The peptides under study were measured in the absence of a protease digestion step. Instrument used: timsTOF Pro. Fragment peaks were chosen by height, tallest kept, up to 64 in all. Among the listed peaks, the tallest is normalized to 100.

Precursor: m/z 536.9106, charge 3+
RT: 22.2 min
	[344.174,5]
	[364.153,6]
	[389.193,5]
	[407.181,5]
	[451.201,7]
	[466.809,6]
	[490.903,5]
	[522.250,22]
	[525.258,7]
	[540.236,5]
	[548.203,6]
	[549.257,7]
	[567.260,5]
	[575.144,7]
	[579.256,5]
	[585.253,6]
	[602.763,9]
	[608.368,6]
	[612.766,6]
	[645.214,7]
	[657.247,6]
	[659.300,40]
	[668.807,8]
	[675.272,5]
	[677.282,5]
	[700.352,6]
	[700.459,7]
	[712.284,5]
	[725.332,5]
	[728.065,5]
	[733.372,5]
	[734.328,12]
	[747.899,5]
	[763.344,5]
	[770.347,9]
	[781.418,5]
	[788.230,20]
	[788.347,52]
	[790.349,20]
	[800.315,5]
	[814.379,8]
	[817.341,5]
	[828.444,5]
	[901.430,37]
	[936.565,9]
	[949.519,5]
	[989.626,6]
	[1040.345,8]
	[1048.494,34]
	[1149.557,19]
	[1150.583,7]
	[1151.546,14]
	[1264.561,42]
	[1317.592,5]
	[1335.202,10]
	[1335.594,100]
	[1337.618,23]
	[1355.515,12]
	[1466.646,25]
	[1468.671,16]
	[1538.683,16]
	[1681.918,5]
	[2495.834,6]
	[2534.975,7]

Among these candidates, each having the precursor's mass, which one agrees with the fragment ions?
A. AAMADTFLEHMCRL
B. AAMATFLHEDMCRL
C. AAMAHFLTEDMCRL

It is A, AAMADTFLEHMCRL. Matched b and y ions by option: 9 for A, 4 for B and 4 for C.

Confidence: 0.99
Matched peaks: 522.250: y4, 659.300: y5, 725.332: y12-NH3^2, 770.347: y6-H2O, 788.347: y6, 901.430: y7, 1048.494: y8, 1149.557: y9, 1264.561: y10, 1317.592: y11-H2O, 1335.594: y11, 1466.646: y12